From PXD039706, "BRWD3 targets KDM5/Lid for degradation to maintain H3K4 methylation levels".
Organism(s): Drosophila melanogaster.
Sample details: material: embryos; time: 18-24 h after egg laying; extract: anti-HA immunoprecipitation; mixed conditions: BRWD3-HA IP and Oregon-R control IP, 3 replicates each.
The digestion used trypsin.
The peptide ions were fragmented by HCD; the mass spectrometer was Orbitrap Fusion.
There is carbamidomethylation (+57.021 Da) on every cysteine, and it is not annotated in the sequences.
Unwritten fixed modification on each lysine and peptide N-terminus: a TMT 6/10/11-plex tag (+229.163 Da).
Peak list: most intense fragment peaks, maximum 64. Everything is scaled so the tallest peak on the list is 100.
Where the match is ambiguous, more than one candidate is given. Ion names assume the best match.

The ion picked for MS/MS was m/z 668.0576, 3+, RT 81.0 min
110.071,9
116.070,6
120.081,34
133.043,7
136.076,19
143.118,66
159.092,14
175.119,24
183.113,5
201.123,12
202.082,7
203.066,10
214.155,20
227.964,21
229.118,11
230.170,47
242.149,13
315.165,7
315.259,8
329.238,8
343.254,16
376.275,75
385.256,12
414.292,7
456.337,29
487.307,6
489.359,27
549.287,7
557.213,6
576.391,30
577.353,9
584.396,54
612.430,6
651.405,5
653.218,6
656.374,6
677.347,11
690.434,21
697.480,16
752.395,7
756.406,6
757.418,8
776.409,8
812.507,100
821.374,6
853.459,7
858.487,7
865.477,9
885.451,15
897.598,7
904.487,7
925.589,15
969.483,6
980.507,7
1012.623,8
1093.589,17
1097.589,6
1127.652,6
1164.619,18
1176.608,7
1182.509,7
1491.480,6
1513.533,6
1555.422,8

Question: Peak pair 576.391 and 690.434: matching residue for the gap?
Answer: A gap of 114.043 fits asparagine (N), residue mass 114.043.

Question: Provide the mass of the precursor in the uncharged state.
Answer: Using (m/z − 1.00728) × 3, the mass is 2001.151 Da.

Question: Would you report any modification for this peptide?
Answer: No, there is none to report.

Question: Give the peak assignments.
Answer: 812.507 [b5]; 376.275 [y1]; 584.396 [b3]; 230.170 [intact tag]; 576.391 [y3]; 456.337 [b2]; 489.359 [y2]; 690.434 [y4]; 214.155 [internal-LQ-CO]; 343.254 [b1]; 697.480 [b4]; 925.589 [b6]; 242.149 [internal-LQ]; 201.123 [internal-LS]; 229.118 [internal-LD]; 203.066 [internal-SD]; 315.259 [a1]; 1012.623 [b7]; 897.598 [a6]; 202.082 [internal-NS]; 858.487 [y6-NH3]; 315.165 [internal-NSI]; 1127.652 [b8]; 183.113 [internal-LS-H2O]

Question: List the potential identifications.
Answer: LLQLDLSDGQNSIK
Est. probability: 0.99

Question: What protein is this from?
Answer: Survival of motor neuron-related-splicing factor 30 (Tdrd3, Q9VUH8), residues 89 to 102.

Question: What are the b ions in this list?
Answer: b1, b2, b3, b4, b5, b6, b7 and b8.

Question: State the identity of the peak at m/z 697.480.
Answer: The peak at m/z 697.480 belongs to b4, i.e. the first 4 residues (LLQL), charge 1+.